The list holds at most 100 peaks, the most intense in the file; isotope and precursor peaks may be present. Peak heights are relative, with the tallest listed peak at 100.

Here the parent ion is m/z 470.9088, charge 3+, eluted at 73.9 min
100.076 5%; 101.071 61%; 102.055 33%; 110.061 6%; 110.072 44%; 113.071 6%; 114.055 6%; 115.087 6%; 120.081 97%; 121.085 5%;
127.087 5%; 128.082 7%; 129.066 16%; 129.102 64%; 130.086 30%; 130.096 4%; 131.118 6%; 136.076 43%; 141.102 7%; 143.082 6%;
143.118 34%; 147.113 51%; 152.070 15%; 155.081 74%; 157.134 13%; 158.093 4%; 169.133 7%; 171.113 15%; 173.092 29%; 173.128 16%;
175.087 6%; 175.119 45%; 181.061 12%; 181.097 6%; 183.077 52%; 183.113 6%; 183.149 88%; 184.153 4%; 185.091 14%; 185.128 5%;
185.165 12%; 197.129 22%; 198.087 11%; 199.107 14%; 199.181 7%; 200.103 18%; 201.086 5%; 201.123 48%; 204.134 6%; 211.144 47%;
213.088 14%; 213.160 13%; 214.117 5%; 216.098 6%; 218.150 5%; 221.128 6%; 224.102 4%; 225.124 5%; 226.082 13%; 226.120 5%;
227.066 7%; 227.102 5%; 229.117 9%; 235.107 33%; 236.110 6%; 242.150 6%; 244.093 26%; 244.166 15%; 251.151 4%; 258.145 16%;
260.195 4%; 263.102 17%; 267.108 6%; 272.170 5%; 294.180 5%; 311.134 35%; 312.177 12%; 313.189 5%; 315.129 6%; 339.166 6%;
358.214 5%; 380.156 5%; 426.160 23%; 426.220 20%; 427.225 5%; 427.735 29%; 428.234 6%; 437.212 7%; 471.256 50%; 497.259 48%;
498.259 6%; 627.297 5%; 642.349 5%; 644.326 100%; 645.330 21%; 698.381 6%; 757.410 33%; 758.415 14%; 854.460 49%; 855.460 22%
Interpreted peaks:
101.071,imm Q
102.055,a_1
110.072,imm H
120.081,imm F
121.085,imm F M+1
158.093,y_1-NH3
173.092,a_2
175.119,y_1
183.077,b_2-H2O
201.086,b_2
311.134,b_3-H2O
312.177,y_2
315.129,internal-AQD
358.214,internal-PLF
426.160,b_4-H2O
426.220,y_3
427.225,y_3 M+1
427.735,y_7++
428.234,y_7++ M+1
497.259,y_4
498.259,y_4 M+1
627.297,y_5-NH3
644.326,y_5
645.330,y_5 M+1
757.410,y_6
758.415,y_6 M+1
854.460,y_7
855.460,y_7 M+1
Peptide call: EAQDIPLFANHR [0.99]
Elemental formula: C62H95N19O19; Calculated mass: 1409.7052 Da; Precursor mass error: -0.4 ppm; Matched intensity: 43%; Protein match: Vacuolar protein-sorting-associated protein 25 (VPS25, A0A674GLY9); Residues: 119-130; Observed mass: 1409.705 Da; Stretches of unproven order: E1-A2, Q3-I5

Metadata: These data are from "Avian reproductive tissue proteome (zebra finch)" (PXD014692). Source species: Taeniopygia guttata. The sample: run type: fraction series; extract: RIPA buffer protein extract, SDS-PAGE in-gel tryptic digest. enzyme=trypsin. Instrument = Q Exactive; fragmentation = HCD.